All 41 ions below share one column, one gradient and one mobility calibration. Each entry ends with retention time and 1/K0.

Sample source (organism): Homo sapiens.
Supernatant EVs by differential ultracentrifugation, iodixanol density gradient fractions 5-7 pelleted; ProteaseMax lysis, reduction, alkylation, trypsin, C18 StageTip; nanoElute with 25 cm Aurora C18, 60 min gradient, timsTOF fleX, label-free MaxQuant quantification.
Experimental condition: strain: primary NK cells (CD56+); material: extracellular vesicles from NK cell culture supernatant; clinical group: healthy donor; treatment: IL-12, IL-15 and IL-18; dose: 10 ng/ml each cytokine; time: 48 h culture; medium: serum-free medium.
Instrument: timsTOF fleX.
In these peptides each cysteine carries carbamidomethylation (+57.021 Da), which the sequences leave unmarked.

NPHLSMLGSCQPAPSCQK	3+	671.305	17.1	0.858
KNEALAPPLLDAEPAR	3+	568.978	25.7	0.881
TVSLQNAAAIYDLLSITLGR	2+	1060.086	62.4	1.238
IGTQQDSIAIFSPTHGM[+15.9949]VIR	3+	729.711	29.8	0.993
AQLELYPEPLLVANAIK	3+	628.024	50.7	0.937
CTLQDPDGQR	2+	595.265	9.3	0.870
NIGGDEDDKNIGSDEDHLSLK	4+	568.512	18.6	0.860
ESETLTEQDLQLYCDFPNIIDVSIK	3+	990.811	57.5	1.042
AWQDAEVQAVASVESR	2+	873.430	31.1	1.085
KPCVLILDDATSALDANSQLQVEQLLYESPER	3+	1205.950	53.8	1.186
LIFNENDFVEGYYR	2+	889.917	40.7	1.103
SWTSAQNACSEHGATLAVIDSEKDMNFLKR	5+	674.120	30.8	0.930
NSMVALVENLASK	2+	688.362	40.4	0.981
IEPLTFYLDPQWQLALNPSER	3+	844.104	58.1	0.965
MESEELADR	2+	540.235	10.4	0.873
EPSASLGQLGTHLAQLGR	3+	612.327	31.1	0.900
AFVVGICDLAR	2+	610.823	34.6	0.912
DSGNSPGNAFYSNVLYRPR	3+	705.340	28.9	0.940
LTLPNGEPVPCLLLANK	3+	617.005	47.0	0.920
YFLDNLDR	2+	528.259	28.0	0.872
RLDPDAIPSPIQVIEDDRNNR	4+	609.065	35.0	0.893
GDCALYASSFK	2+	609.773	19.8	0.912
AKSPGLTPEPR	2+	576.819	8.5	0.926
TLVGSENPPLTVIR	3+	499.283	30.1	0.853
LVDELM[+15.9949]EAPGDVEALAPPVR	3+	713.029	40.3	1.005
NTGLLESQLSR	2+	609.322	20.7	0.920
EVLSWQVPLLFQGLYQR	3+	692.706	59.1	0.964
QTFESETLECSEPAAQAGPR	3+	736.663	22.3	0.952
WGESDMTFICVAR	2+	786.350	37.6	1.013
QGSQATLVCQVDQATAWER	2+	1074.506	32.2	1.186
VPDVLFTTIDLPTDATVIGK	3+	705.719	54.9	0.967
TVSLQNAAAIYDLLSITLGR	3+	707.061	62.3	0.989
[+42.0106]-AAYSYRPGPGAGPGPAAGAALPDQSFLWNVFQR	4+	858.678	56.3	1.109
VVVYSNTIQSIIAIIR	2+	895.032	57.1	1.124
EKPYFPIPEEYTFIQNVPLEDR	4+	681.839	49.3	0.943
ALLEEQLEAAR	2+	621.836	24.6	0.904
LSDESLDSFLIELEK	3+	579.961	54.0	0.857
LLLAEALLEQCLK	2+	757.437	51.5	1.118
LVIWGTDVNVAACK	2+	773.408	36.9	1.034
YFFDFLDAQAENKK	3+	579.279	39.6	0.871
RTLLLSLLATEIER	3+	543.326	47.0	0.880